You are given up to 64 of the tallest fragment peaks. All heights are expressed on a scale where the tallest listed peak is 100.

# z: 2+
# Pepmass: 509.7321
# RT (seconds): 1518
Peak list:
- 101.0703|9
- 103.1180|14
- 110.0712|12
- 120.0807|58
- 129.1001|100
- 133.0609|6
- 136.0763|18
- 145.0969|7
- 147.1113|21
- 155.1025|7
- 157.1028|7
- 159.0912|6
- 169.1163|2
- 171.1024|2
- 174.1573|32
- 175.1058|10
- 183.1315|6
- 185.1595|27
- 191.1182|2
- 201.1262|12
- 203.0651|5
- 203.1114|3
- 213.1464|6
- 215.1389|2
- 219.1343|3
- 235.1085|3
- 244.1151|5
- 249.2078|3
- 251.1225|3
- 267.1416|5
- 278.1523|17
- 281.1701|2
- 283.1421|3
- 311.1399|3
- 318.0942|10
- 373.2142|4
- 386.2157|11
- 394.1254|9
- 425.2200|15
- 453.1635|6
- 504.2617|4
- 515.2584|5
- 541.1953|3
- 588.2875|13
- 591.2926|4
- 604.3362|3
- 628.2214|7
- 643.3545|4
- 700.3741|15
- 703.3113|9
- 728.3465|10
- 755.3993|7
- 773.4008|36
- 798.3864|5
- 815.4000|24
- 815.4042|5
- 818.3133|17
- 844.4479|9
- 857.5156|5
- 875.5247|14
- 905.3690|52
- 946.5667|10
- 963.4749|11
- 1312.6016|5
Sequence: LSDDYFMK
Certainty: confident
Other possibilities: none
Modifications: none
Theoretical neutral mass: 1017.4477 Da
Mass error: +1.9 ppm
Share of listed intensity explained: 31%
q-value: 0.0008
Measured neutral mass: 1017.450 Da
Fragment annotation: 147.1113 y1, 278.1523 y2, 425.2200 y3, 588.2875 y4, 703.3113 y5, 905.3690 y7, 201.1262 b2, 318.0942 SDD internal, 394.1254 DDY internal, 541.1953 DDYF internal, 120.0807 imm F, 136.0763 imm Y

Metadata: Cleavage enzyme: trypsin.